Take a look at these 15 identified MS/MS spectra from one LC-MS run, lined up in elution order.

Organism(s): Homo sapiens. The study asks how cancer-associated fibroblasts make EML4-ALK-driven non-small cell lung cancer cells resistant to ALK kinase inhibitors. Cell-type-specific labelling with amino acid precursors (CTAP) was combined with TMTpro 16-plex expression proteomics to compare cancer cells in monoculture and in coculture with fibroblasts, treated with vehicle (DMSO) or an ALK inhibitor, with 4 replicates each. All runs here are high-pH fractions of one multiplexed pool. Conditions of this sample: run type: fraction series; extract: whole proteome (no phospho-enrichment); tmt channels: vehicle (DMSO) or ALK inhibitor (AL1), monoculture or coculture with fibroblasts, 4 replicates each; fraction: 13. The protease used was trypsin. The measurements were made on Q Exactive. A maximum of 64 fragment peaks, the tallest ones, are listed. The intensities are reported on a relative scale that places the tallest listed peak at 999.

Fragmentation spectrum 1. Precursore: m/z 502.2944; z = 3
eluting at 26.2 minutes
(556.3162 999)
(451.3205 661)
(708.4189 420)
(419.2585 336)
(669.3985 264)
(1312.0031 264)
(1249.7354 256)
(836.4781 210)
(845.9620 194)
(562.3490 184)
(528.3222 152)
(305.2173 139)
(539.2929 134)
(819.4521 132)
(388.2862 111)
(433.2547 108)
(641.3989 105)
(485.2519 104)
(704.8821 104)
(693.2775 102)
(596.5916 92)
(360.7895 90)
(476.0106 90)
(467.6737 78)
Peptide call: (tmtpro)-NHLQEQK(tmtpro) (confident)
Modified residues: a TMTpro tag on the N-terminus and a TMTpro tag on K7 | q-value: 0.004 | Organism: Homo sapiens | Measured neutral mass: 1503.861 Da | Order not fixed by the main ion series: E5-Q6
Ion assignments: b2+ 556.3162 | y1+ 451.3205 | y3+ 708.4189 | b1+ 419.2585 | b3+ 669.3985 | y4+ 836.4781 | y2-NH3+ 562.3490 | a2+ 528.3222 | b2-NH3+ 539.2929 | y4-NH3+ 819.4521 | a3+ 641.3989

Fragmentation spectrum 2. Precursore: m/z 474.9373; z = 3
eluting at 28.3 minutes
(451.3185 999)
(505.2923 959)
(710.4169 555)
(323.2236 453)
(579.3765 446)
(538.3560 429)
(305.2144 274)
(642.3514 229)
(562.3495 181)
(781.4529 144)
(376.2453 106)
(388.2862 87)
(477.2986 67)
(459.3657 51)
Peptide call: (tmtpro)-AEHAMQK(tmtpro) (confident)
Modified residues: a TMTpro tag on the N-terminus and a TMTpro tag on K7 | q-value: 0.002 | Organism: Homo sapiens | Measured neutral mass: 1421.790 Da | Order not fixed by the main ion series: A1-E2
Ion assignments: y1+ 451.3185 | b2+ 505.2923 | y3+ 710.4169 | y2+ 579.3765 | intact tag 305.2144 | b3+ 642.3514 | y2-NH3+ 562.3495 | y4+ 781.4529 | a2+ 477.2986

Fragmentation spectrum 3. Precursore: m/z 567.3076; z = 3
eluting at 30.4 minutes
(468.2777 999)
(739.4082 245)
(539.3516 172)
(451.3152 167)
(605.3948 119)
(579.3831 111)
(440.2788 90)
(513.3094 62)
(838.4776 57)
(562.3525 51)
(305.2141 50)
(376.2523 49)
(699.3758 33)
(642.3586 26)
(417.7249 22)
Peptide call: (tmtpro)-AHEGYVC(cam)QK(tmtpro) (confident)
Modified residues: a TMTpro tag on the N-terminus, carbamidomethylation on C7 and a TMTpro tag on K9 | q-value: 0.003 | Organism: Homo sapiens | Measured neutral mass: 1698.901 Da | Order not fixed by the main ion series: none
Ion assignments: y3+ 739.4082 | y1+ 451.3152 | y2+ 579.3831 | b2+ 513.3094 | y4+ 838.4776 | y2-NH3+ 562.3525 | intact tag 305.2141 | b1+ 376.2523 | b4+ 699.3758 | b3+ 642.3586

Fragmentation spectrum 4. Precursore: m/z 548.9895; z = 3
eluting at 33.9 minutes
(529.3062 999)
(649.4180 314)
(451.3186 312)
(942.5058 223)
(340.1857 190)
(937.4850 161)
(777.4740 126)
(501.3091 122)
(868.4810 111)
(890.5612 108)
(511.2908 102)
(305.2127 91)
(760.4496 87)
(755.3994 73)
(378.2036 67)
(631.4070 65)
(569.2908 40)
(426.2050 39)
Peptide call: (tmtpro)-SHPELQTPK(tmtpro) (confident)
Modified residues: a TMTpro tag on the N-terminus and a TMTpro tag on K9 | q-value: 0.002 | Organism: Homo sapiens | Measured neutral mass: 1643.947 Da | Order not fixed by the main ion series: S1-H2, P3-E4, T7-P8
Ion assignments: b2+ 529.3062 | y3+ 649.4180 | y1+ 451.3186 | internal-PEL 340.1857 | y4+ 777.4740 | a2+ 501.3091 | b5+ 868.4810 | y5+ 890.5612 | b2-H2O+ 511.2908 | intact tag 305.2127 | y4-NH3+ 760.4496 | b4+ 755.3994 | b4++ 378.2036 | y3-H2O+ 631.4070 | internal-PELQT 569.2908

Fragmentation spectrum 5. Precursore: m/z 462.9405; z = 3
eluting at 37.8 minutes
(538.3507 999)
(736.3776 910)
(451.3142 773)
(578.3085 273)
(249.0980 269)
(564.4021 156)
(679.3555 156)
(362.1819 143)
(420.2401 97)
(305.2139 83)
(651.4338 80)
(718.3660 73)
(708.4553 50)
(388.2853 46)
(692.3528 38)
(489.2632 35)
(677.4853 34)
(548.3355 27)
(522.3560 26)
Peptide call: (tmtpro)-DSATGLSK(tmtpro) (confident)
Modified residues: a TMTpro tag on the N-terminus and a TMTpro tag on K8 | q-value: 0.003 | Organism: Homo sapiens | Measured neutral mass: 1385.800 Da | Order not fixed by the main ion series: S2-A3
Ion assignments: y2+ 538.3507 | b5+ 736.3776 | y1+ 451.3142 | b3+ 578.3085 | b4+ 679.3555 | b1+ 420.2401 | intact tag 305.2139 | y3+ 651.4338 | b5-H2O+ 718.3660 | y4+ 708.4553 | b2-H2O+ 489.2632

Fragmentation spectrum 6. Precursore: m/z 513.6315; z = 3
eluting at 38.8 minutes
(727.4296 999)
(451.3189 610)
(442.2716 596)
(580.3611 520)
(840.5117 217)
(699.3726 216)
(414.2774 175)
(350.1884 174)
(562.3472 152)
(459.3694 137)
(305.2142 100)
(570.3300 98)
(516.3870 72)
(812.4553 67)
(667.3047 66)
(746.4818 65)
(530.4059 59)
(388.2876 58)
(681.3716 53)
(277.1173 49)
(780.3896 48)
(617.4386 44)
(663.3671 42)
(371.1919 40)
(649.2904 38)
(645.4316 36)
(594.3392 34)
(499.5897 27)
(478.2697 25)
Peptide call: (tmtpro)-HQEIFEK(tmtpro) (confident)
Modified residues: a TMTpro tag on the N-terminus and a TMTpro tag on K7 | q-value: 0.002 | Organism: Homo sapiens | Measured neutral mass: 1537.873 Da | Order not fixed by the main ion series: none
Ion assignments: y3+ 727.4296 | y1+ 451.3189 | b1+ 442.2716 | y2+ 580.3611 | y4+ 840.5117 | b3+ 699.3726 | a1+ 414.2774 | b3++ 350.1884 | y2-H2O+ 562.3472 | intact tag 305.2142 | b2+ 570.3300 | b4+ 812.4553 | internal-FE 277.1173 | internal-QEI 371.1919

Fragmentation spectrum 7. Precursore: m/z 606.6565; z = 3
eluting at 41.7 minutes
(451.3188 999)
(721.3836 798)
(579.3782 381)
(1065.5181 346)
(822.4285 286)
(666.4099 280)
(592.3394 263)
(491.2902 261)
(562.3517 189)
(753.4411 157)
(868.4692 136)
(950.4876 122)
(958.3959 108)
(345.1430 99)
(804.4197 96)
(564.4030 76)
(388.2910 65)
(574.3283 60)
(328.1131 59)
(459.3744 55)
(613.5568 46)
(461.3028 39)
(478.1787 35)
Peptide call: (tmtpro)-WTETQDSSQK(tmtpro) (confident)
Modified residues: a TMTpro tag on the N-terminus and a TMTpro tag on K10 | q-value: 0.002 | Organism: Homo sapiens | Measured neutral mass: 1816.948 Da | Order not fixed by the main ion series: none
Ion assignments: y1+ 451.3188 | b3+ 721.3836 | y2+ 579.3782 | b6+ 1065.5181 | b4+ 822.4285 | y3+ 666.4099 | b2+ 592.3394 | b1+ 491.2902 | y2-NH3+ 562.3517 | y4+ 753.4411 | y5+ 868.4692 | b5+ 950.4876 | b4-H2O+ 804.4197 | b2-H2O+ 574.3283

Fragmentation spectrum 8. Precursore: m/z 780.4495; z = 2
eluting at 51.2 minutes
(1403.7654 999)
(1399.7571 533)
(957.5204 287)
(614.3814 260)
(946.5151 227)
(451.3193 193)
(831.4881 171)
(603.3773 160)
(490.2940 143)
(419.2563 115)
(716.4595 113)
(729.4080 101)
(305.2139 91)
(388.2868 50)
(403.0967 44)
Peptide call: (tmtpro)-NAIIDDYK(tmtpro) (confident)
Modified residues: a TMTpro tag on the N-terminus and a TMTpro tag on K8 | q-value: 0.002 | Organism: Homo sapiens | Measured neutral mass: 1558.884 Da | Order not fixed by the main ion series: none
Ion assignments: y5+ 957.5204 | y2+ 614.3814 | b6+ 946.5151 | y1+ 451.3193 | b5+ 831.4881 | b3+ 603.3773 | b2+ 490.2940 | b1+ 419.2563 | b4+ 716.4595 | y3+ 729.4080 | intact tag 305.2139

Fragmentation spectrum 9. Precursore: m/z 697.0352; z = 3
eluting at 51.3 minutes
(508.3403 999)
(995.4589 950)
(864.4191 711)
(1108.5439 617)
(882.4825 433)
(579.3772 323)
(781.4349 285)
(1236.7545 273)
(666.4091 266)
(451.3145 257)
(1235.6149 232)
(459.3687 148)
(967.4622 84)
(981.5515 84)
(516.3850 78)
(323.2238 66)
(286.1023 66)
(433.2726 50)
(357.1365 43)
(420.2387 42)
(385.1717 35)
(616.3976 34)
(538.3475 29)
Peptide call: (tmtpro)-QMENGMLVTDSAGK(tmtpro) (confident)
Modified residues: a TMTpro tag on the N-terminus and a TMTpro tag on K14 | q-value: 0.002 | Organism: Homo sapiens | Measured neutral mass: 2088.084 Da | Order not fixed by the main ion series: M2-G5
Ion assignments: y2+ 508.3403 | b6+ 995.4589 | b5+ 864.4191 | b7+ 1108.5439 | y6+ 882.4825 | y3+ 579.3772 | y5+ 781.4349 | y4+ 666.4091 | y1+ 451.3145 | a6+ 967.4622 | y7+ 981.5515 | b1+ 433.2726

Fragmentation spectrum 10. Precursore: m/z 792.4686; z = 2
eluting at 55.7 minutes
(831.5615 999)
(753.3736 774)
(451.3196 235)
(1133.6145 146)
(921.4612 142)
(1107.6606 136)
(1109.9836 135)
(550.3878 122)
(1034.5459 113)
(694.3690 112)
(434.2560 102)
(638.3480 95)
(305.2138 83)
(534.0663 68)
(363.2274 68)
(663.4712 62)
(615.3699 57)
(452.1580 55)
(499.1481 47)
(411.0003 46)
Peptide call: (tmtpro)-EGFDPAIVK(tmtpro) (confident)
Modified residues: a TMTpro tag on the N-terminus and a TMTpro tag on K9 | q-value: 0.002 | Organism: Homo sapiens | Measured neutral mass: 1582.923 Da | Order not fixed by the main ion series: G2-F3, P5-A6
Ion assignments: y5+ 831.5615 | b4+ 753.3736 | y1+ 451.3196 | b8+ 1133.6145 | b6+ 921.4612 | y2+ 550.3878 | b7+ 1034.5459 | b1+ 434.2560 | b3+ 638.3480 | intact tag 305.2138 | y3+ 663.4712

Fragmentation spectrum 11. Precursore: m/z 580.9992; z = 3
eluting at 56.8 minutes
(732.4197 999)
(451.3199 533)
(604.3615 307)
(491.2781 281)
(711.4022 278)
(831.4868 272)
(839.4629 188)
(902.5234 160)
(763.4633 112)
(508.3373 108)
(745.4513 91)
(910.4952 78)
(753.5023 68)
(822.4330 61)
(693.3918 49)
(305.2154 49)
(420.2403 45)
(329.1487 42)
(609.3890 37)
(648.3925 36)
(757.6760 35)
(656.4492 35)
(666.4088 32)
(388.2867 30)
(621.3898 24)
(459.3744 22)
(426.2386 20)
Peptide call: (tmtpro)-DALQVAQEMK(tmtpro) (confident)
Modified residues: a TMTpro tag on the N-terminus and a TMTpro tag on K10 | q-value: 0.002 | Organism: Homo sapiens | Measured neutral mass: 1739.976 Da | Order not fixed by the main ion series: E8-M9
Ion assignments: b4+ 732.4197 | y1+ 451.3199 | b3+ 604.3615 | b2+ 491.2781 | y3+ 711.4022 | b5+ 831.4868 | y4+ 839.4629 | b6+ 902.5234 | y5+ 910.4952 | y4-NH3+ 822.4330 | y3-H2O+ 693.3918 | intact tag 305.2154 | b1+ 420.2403

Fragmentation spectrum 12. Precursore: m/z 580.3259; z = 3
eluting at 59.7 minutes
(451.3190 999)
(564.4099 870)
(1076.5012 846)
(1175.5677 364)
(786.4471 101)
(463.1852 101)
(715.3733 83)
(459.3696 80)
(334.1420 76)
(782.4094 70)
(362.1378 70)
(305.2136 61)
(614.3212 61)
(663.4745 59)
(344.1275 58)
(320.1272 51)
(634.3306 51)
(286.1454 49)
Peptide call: (ac)-TSMTQSLREVIK(tmtpro) (probable)
Modified residues: acetylation on the N-terminus and a TMTpro tag on K12 | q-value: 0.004 | Organism: Homo sapiens | Measured neutral mass: 1737.956 Da | Order not fixed by the main ion series: T1-M3, Q5-E9
Ion assignments: y1+ 451.3190 | b9+ 1076.5012 | b10+ 1175.5677 | b4+ 463.1852 | a3+ 334.1420 | b3+ 362.1378 | intact tag 305.2136 | y3+ 663.4745 | b3-H2O+ 344.1275 | internal-SMT 320.1272

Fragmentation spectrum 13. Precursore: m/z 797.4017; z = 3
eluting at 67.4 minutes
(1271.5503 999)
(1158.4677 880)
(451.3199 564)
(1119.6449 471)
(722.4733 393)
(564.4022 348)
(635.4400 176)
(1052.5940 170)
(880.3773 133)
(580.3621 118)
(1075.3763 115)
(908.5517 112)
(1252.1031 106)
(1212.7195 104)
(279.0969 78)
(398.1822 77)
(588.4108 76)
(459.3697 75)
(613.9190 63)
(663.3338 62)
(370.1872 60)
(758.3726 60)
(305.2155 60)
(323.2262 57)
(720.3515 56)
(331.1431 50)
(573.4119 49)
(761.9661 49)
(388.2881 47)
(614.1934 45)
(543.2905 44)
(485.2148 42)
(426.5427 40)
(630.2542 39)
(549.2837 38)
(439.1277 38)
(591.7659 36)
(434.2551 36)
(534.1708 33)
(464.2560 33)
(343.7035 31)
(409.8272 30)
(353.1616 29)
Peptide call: (tmtpro)-EDGGGC(cam)YDIPNWSALK(tmtpro) (confident)
Modified residues: a TMTpro tag on the N-terminus, carbamidomethylation on C6 and a TMTpro tag on K16 | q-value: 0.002 | Organism: Homo sapiens | Measured neutral mass: 2389.183 Da | Order not fixed by the main ion series: Y7-D8, P10-N11
Ion assignments: b9+ 1271.5503 | b8+ 1158.4677 | y1+ 451.3199 | y7+ 1119.6449 | y4+ 722.4733 | y2+ 564.4022 | y3+ 635.4400 | b6+ 880.3773 | y5+ 908.5517 | internal-YD 279.0969 | internal-PNW 398.1822 | intact tag 305.2155 | b5+ 720.3515 | internal-PNWS 485.2148 | b2+ 549.2837 | internal-C(cam)YD 439.1277 | b1+ 434.2551

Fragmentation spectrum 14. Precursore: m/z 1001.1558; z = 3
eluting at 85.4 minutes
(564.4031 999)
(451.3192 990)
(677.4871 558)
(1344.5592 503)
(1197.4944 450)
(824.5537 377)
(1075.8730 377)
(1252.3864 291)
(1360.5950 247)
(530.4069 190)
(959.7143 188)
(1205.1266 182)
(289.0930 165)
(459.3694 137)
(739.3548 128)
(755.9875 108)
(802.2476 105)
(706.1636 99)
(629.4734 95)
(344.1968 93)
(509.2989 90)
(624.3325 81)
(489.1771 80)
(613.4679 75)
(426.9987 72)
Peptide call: (tmtpro)-GFDDNNDDFLTMAEC(cam)QFIIK(tmtpro) (probable)
Modified residues: a TMTpro tag on the N-terminus, carbamidomethylation on C15 and a TMTpro tag on K20 | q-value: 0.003 | Organism: Homo sapiens | Measured neutral mass: 3000.446 Da | Order not fixed by the main ion series: G1-F2, N5-D8, L10-Q16
Ion assignments: y2+ 564.4031 | y1+ 451.3192 | y3+ 677.4871 | b9+ 1344.5592 | b8+ 1197.4944 | y4+ 824.5537 | internal-C(cam)Q 289.0930 | b4+ 739.3548 | b2+ 509.2989 | b3+ 624.3325 | internal-AEC(cam)Q 489.1771

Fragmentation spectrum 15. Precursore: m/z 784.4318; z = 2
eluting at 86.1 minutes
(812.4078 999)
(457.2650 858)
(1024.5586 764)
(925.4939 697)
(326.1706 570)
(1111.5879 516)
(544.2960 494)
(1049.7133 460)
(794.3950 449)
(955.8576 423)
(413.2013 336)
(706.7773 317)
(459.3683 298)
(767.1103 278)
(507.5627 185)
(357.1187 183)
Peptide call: (tmtpro)-DSGFTIVSPLDI (probable)
Modified residues: a TMTpro tag on the N-terminus | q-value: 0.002 | Organism: Homo sapiens | Measured neutral mass: 1566.849 Da | Order not fixed by the main ion series: D1-T5, P9-I12
Ion assignments: b5+ 812.4078 | y4+ 457.2650 | b7+ 1024.5586 | b6+ 925.4939 | internal-PLD 326.1706 | b8+ 1111.5879 | y5+ 544.2960 | b5-H2O+ 794.3950 | internal-SPLD 413.2013